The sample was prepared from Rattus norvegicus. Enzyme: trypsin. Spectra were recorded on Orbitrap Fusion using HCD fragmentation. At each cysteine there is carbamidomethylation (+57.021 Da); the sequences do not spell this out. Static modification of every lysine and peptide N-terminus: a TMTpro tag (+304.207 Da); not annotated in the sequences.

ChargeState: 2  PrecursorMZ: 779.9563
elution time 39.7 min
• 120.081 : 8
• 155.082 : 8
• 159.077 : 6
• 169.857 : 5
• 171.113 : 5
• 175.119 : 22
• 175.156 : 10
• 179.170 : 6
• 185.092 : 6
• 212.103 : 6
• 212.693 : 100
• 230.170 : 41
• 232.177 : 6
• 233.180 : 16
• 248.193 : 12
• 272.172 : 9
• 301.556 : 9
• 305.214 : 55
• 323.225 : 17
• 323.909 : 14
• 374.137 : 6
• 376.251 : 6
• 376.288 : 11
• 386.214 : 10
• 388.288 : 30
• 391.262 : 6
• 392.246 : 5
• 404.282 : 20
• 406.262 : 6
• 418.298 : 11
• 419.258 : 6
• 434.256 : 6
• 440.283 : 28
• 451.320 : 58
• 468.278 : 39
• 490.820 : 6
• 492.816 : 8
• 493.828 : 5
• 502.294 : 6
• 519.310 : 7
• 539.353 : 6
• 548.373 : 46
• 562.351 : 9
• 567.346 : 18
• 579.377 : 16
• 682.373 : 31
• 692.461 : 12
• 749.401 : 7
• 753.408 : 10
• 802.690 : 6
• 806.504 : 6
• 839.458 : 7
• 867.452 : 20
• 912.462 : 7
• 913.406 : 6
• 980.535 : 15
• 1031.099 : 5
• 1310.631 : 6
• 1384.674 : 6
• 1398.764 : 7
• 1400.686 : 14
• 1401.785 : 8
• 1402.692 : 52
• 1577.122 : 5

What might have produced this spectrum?
1. YVDANLQK 99%

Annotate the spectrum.
451.32: y1 +K | 579.38: y2 +Q | 692.46: y3 +L | 806.50: y4 +N | 468.28: b1 +Y | 567.35: b2 +V | 682.37: b3 +D | 753.41: b4 +A | 867.45: b5 +N | 980.54: b6 +L | 562.35: y2-17 | 440.28: a1 | 539.35: a2 | 839.46: a5 | 305.21: cleaved tag

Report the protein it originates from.
Mortality factor 4-like protein 1 (Morf4l1, Q6AYU1), residues 65 to 72.